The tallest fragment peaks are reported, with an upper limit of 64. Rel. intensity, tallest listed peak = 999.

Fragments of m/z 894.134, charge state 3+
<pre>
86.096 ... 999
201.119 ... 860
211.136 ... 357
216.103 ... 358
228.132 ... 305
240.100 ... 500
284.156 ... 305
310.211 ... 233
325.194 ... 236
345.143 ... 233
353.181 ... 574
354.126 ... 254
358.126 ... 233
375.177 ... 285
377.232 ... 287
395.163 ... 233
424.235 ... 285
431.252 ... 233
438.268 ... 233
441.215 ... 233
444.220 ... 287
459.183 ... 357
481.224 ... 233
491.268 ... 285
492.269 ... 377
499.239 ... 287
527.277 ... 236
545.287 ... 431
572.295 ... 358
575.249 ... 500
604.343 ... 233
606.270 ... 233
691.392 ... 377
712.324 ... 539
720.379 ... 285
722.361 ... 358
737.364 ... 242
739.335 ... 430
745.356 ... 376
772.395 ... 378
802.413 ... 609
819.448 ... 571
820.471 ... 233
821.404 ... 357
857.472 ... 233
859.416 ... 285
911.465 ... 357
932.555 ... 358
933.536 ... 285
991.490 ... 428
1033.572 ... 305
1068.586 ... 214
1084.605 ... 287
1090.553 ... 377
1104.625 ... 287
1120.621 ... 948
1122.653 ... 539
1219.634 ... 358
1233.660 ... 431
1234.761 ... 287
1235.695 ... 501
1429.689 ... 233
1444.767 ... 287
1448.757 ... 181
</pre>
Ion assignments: 491.268 is y4, 604.343 is y5 +L, 691.392 is y6 +S, 819.448 is y7 +Q, 1033.572 is y9 +TL, 1120.621 is y10 +S, 444.220 is b4, 575.249 is b5 +M, 802.413 is y7-NH3, 1444.767 is y13-NH3, 1429.689 is b13-H2O, 459.183 is int TQND, 86.096 is imm. L/I
Possible peptides:
1. DLSQMTSITQNDIISTLQSLNMVK, probability 0.90
Modifications: none
Formula: C112H194N30O41S2
Matched intensity: 26%
From protein: Histone acetyltransferase KAT8 (KAT8, Q9H7Z6)
Residues the ladder does not order: D1-Q4, T6-I14, T16-L17, N21-K24

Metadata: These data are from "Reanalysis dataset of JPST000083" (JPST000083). The sample was prepared from Homo sapiens. The protease here was trypsin. What were the spectra measured on? TripleTOF 5600.